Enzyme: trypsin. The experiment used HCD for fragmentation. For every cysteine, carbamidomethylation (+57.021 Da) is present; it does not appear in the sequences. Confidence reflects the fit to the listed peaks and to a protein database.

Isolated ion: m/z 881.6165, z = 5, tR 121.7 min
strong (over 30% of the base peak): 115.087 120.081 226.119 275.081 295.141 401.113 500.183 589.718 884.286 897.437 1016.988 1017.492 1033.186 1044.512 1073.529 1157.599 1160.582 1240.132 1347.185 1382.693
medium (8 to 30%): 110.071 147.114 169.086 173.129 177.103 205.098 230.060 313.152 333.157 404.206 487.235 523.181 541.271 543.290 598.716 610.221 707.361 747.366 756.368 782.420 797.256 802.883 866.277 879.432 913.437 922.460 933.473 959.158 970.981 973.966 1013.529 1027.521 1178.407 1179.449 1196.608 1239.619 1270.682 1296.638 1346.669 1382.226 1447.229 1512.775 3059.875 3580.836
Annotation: 147.114 [y1 +K] | 404.206 [y4 +EGA] | 541.271 [y5 +H] | 782.420 [y7 +QL] | 897.437 [y8 +D] | 1044.512 [y9 +F] | 1157.599 [y10 +L] | 1270.682 [y11 +L] | 1160.582 [y20^2] | 1239.619 [y22^2 +SA] | 1346.669 [y24^2 +TI] | 1382.226 [y25^2 +A] | 1013.529 [y27^3 +FQ] | 275.081 [b2 +CN] | 797.256 [b6] | 884.286 [b7 +S] | 879.432 [y8-H2O] | 1382.693 [y12-NH3] | 866.277 [b7-H2O] | 1178.407 [b10-H2O] | 177.103 [GF-CO internal] | 205.098 [GF internal] | 226.119 [PQ internal] | 295.141 [SPQ-H2O internal] | 313.152 [SPQ internal] | 333.157 [GFQ internal] | 610.221 [PYM[Oxidation]DS internal] | 110.071 [H immonium] | 120.081 [F immonium]
Putative IDs:
  CNPYM[Oxidation]DSPQSIGFQATISAPHMHAYALELLFDQLHEGAK 90%
Monoisotopic mass: 4403.0449 Da; Precursor error: +0.3 ppm; Intensity explained: 53%; Bond coverage: 16 of 38; Order not fixed by the main ion series: C1-N2, P3-D6, P8-G12, F13-Q14, T16-I17, S18-A19, P20-E28, Q33-L34, E36-A38